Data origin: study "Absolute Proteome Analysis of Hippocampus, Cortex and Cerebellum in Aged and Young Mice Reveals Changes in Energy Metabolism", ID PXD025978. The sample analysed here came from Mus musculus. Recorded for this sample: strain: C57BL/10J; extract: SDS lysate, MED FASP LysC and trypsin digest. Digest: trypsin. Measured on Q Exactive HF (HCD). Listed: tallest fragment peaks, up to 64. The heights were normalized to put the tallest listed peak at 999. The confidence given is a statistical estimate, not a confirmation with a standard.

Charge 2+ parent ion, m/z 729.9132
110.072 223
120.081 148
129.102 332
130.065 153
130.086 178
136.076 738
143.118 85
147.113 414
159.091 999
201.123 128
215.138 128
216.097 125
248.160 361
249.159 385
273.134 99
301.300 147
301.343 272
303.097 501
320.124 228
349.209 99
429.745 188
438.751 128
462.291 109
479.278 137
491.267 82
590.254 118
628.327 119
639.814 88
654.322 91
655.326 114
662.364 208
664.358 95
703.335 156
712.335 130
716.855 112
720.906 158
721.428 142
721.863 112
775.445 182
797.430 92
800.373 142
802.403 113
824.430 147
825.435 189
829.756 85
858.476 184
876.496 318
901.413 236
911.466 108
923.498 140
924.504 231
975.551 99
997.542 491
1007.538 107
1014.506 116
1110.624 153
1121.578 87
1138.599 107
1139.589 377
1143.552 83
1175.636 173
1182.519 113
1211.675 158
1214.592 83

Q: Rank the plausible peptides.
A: NALRQVLSDLTTK [highly likely]

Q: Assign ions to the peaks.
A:
147.113,y1
248.160,y2
349.209,y3
462.291,y4
664.358,y6
876.496,y8
438.751,y8 2+
997.542,b9
1110.624,b10
1211.675,b11
129.102,y1-H2O
130.086,y1-NH3
429.745,y8-H2O 2+
720.906,precursor-H2O 2+
Probable co-eluting peptide: RLATYGITVAELTGDHQLCK (3+), giving y4 491.267, y5 628.327, b6 662.364, b7 775.445, y7 800.373, y8 901.413, y9 1014.506, y10 1143.552, b11 1175.636